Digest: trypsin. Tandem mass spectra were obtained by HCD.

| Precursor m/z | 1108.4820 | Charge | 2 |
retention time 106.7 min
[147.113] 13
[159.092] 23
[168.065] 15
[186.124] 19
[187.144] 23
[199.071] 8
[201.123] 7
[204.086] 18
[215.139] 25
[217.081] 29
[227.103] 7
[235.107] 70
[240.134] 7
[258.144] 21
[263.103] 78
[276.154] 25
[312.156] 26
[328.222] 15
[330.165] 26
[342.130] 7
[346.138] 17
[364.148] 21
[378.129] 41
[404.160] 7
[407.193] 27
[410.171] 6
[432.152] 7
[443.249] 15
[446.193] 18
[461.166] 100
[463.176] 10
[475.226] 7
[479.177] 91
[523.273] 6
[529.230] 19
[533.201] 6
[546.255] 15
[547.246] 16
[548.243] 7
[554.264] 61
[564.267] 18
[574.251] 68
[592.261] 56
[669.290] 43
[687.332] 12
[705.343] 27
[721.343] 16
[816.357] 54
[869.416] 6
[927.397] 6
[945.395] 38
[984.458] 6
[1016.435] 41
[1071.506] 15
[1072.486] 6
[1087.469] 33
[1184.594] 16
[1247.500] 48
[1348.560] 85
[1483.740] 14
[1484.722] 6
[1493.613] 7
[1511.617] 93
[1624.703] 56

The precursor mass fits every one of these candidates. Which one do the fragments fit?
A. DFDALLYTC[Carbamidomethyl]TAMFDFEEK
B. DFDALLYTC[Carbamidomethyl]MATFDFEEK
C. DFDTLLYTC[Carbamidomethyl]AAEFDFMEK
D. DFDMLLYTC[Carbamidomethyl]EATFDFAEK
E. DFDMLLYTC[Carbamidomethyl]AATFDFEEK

DFDTLLYTC[Carbamidomethyl]AAEFDFMEK, candidate C. Matches among the b and y ions: 6 for A, 4 for B, 18 for C, 4 for D and 4 for E.

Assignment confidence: very high, 99%
What each peak is: 147.11 [y1], 187.14 [TL-28 internal], 199.07 [DT-18 internal], 215.14 [TL internal], 217.08 [DT internal], 235.11 [a2], 258.14 [y2-18], 263.10 [b2], 276.15 [y2], 312.16 [DTL-18 internal], 328.22 [TLL internal], 330.17 [DTL internal], 346.14 [FDT-18 internal], 364.15 [FDT internal], 378.13 [b3], 404.16 [TC[Carbamidomethyl]AA internal], 407.19 [y3], 410.17 [FDF internal], 432.15 [C[Carbamidomethyl]AAE internal], 443.25 [DTLL internal], 461.17 [b4-18], 479.18 [b4], 554.26 [y4], 564.27 [a5], 574.25 [b5-18], 592.26 [b5], 669.29 [y5], 687.33 [b6-18], 705.34 [b6], 816.36 [y6], 927.40 [y7-18], 945.40 [y7], 1016.44 [y8], 1087.47 [y9], 1247.50 [y10], 1348.56 [y11], 1493.61 [y12-18], 1511.62 [y12], 1624.70 [y13]